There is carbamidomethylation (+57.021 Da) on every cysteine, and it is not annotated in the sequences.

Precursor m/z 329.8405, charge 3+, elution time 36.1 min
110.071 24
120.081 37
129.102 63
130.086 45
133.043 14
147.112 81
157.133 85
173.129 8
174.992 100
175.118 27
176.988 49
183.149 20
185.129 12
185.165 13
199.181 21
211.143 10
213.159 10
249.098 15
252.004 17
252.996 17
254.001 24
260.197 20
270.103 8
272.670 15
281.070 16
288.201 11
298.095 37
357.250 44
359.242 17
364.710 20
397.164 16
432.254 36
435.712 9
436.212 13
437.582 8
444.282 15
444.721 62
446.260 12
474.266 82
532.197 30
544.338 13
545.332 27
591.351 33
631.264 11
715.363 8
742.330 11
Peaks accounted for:
ion	m/z
y1	147.112
y2	260.197
y3	357.250
y4	444.282
y5	591.351
y6++	364.710
y7++	444.721
b3	397.164
b5	631.264
y1-H2O	129.102
y1-NH3	130.086
y7-H2O++	435.712
y7-NH3++	436.212
int(CHFS)	532.197
H immonium	110.071
F immonium	120.081
C(cam) immonium	133.043
First choice: VCHFSPLK 99%
Monoisotopic mass: 986.5008 Da; Precursor mass error: -1.1 ppm; Intensity explained: 42%; Protein's organism: Cricetulus griseus; Observed mass: 986.500 Da; Peptide ends: one end was not made by the enzyme

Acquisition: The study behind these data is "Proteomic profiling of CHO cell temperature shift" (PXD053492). Sample species: Cricetulus griseus. The study asks how lowering culture temperature changes the proteome of a monoclonal antibody-producing CHO-K1 cell line. Shake-flask cultures were grown at 37 °C, and after 48 h some flasks were shifted to 31 °C while the others stayed at 37 °C. Cells were sampled for label-free LC-MS/MS proteomics. Protein digestion was performed with trypsin. Tandem mass spectra were obtained on Orbitrap Eclipse by means of HCD fragmentation.